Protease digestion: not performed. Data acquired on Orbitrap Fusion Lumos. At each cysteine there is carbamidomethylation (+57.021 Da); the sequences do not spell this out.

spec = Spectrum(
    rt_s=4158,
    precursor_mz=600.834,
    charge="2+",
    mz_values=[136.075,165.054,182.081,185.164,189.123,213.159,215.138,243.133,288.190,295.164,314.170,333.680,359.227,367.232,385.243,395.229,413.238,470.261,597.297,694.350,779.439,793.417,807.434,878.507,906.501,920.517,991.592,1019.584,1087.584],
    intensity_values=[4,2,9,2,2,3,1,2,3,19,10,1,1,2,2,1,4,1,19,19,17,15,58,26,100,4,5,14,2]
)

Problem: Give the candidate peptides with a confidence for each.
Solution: IPRDDPLVLY
Assignment confidence: 99%
Also possible: n/a

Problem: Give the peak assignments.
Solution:
136.075: imm. Y
182.081: y(1)
185.164: internal LV-CO
213.159: internal LV
295.164: y(2)
597.297: b(5)
694.350: b(6)
779.439: a(7)
807.434: b(7)
878.507: a(8)
906.501: b(8)
991.592: a(9)
1019.584: b(9)
1087.584: y(9)

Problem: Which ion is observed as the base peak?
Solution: For m/z 906.501, the assignment is b(8): the first 8 residues (IPRDDPLV), charge 1+.

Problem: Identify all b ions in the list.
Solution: b5, b6, b7, b8 and b9.

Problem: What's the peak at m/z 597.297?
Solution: That's b(5) at m/z 597.297, in other words the first 5 residues (IPRDD), charge 1+.